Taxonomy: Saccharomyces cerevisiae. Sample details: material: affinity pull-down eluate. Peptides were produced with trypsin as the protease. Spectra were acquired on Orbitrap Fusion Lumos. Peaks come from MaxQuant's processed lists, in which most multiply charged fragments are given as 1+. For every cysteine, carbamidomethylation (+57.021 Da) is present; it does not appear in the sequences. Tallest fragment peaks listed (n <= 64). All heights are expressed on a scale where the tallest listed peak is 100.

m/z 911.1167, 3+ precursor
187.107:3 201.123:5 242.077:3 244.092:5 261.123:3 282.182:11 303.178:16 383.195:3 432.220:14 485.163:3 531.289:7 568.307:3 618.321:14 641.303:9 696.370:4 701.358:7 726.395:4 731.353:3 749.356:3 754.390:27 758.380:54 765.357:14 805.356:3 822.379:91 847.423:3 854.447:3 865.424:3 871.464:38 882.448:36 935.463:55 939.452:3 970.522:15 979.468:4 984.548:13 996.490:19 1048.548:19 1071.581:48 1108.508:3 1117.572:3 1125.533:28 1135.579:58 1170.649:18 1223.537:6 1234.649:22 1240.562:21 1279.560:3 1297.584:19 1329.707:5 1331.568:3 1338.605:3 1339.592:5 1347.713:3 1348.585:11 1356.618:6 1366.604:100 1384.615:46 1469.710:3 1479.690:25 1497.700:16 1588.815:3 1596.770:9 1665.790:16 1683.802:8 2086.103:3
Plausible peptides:
- PWGATQIQNEDGSLVSLIGM[+15.9949]SVEQR (toss-up, 50%)
- WPGATQIQNEDGSLVSLIGM[+15.9949]SVEQR (long shot, 20%)
Precursor neutral mass: 2730.328 Da
Interpreted peaks under the best match: internal VS = 187.107, internal SL = 201.123, internal NE = 244.092, y2 = 303.178, y3 = 432.220, y4 = 531.289, y5 = 618.321, b6 = 641.303, y6-64 = 701.358, a7 = 726.395, b7 = 754.390, y7-64 = 758.380, y6 = 765.357, y7-17 = 805.356, y7 = 822.379, b8-17 = 865.424, y8-64 = 871.464, b8 = 882.448, y8 = 935.463, b9-17 = 979.468, y9-64 = 984.548, b9 = 996.490, y9 = 1048.548, y10-64 = 1071.581, b10-17 = 1108.508, y10-18 = 1117.572, b10 = 1125.533, y10 = 1135.579, y11-64 = 1170.649, b11-17 = 1223.537, y11 = 1234.649, b11 = 1240.562, b12 = 1297.584, a13 = 1356.618, b13-18 = 1366.604, b13 = 1384.615, a14 = 1469.710, b14-18 = 1479.690, b14 = 1497.700, y15-18 = 1588.815, b15 = 1596.770, b16-18 = 1665.790, b16 = 1683.802